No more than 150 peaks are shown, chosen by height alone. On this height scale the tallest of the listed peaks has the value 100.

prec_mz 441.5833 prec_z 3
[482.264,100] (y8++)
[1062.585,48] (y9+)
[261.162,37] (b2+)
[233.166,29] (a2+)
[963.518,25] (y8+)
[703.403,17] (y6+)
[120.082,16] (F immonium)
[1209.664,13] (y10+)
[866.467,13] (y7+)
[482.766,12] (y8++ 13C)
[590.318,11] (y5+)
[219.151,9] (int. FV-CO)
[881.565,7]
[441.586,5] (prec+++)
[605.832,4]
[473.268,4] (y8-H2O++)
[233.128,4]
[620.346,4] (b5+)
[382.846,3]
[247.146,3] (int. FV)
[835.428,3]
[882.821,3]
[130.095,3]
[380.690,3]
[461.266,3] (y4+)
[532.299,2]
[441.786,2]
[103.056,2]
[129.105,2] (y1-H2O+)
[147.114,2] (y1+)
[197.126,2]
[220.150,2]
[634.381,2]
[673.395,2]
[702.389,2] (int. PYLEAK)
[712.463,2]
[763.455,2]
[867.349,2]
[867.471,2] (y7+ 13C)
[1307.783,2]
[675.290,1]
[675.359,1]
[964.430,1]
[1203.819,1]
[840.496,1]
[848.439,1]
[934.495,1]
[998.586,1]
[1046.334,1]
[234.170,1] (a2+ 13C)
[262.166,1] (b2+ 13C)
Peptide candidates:
1. IFVPYLEAKDK [firm, 99%]
Modifications: none
Formula: C64H99N13O17
Bonds covered: 8 of 10
Neutral mass: 1321.728 Da
Order taken from the database: A8-D10

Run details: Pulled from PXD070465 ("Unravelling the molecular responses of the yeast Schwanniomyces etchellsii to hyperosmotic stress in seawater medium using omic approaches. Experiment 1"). Recorded for this sample: organism: Schwanniomyces etchellsii; strain: CECT 11406; material: yeast cells. The sample was digested using trypsin. The instrument used was TripleTOF 6600+.